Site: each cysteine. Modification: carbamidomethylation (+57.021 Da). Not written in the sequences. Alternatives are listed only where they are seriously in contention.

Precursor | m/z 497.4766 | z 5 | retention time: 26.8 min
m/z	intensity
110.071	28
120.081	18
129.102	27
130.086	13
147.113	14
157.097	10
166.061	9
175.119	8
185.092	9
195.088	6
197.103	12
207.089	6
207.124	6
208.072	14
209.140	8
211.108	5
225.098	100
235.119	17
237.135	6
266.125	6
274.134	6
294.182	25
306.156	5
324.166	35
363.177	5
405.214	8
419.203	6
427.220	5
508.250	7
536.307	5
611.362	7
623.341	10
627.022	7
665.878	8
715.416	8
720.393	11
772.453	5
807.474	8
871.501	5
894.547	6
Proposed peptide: SHVPSPHQALVTRPQKPSLEFK 99%
Modifications: none | Calculated monoisotopic mass: 2482.3445 Da | Precursor error: +0.9 ppm | Matched intensity: 87% | Bonds covered: 13 of 21 | Residues the ladder does not order: S1-H2, P4-S5, A9-L10, T12-K16, L19-E20
Assigned peaks: H immonium 110.071, F immonium 120.081, y1-H2O 129.102, y1-NH3 130.086, y1 147.113, int PS-CO 157.097, int PS 185.092, a2 197.103, b2-H2O 207.089, int PH-CO 207.124, int HV-CO 209.140, b2 225.098, int PH 235.119, int HV 237.135, int HQ 266.125, y2 294.182, b3-H2O 306.156, b3 324.166, int PHQ 363.177, y3-H2O 405.214, int PSPH 419.203, int PSLE 427.220, b5 508.250, y4 536.307, y5 623.341, y16³⁺ 627.022, y11²⁺ 665.878, y12²⁺ 715.416, y6 720.393, y14²⁺ 807.474, y15²⁺ 871.501

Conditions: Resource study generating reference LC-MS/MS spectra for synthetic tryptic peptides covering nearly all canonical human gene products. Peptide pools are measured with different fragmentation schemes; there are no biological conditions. Sample details: run type: standard. Peptide fragmentation: HCD. Material: synthetic peptides.